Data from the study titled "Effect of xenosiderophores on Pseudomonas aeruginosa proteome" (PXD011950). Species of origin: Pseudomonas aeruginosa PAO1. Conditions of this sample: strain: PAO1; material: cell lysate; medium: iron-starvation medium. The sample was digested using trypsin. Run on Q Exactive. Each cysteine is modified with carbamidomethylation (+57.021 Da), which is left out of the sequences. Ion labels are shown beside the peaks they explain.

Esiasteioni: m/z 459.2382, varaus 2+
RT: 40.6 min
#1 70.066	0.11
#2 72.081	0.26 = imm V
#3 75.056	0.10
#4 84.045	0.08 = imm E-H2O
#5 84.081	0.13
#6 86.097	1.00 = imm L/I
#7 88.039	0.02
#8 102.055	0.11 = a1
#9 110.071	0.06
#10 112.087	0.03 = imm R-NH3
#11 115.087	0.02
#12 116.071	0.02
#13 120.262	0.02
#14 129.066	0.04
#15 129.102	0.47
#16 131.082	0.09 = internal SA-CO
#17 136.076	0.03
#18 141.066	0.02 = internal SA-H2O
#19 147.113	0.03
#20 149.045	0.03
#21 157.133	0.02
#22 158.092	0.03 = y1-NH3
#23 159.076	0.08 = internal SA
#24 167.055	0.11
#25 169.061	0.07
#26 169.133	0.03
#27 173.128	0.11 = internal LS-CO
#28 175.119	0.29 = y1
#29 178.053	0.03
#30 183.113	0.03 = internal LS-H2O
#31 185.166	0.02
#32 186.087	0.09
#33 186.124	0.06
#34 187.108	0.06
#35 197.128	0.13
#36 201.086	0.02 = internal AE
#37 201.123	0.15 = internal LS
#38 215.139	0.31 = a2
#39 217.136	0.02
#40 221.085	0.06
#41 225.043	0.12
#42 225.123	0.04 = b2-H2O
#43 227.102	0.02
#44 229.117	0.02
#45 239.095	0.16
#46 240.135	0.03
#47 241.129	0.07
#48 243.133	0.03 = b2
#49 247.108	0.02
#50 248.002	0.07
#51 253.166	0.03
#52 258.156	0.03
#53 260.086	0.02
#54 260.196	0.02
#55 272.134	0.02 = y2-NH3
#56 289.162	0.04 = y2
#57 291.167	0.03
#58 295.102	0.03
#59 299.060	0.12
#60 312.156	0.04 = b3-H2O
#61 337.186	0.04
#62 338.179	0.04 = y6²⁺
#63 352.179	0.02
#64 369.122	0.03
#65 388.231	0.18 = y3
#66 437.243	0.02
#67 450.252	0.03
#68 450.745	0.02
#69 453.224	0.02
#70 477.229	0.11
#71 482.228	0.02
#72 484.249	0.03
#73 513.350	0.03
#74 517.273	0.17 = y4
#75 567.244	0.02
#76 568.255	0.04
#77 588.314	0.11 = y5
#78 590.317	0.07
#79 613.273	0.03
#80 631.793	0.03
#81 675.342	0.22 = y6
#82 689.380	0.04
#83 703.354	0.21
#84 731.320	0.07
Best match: ELSAEVNR - 0.99
Molecular formula: C37H64N12O15
Monoisotopic mass: 916.4614 Da
Intensity explained: 50%
Backbone bonds with an ion: 6 of 7
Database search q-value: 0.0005
Precursor neutral mass: 916.462 Da
Order not fixed by the main ion series: E1-L2
Probable second peptide in the scan: EVVLADGSK, 2+, precursor 459.25. Ions: y1 147.113, b2 229.117, y3 291.167, y5 477.229, y6 590.317, y7 689.380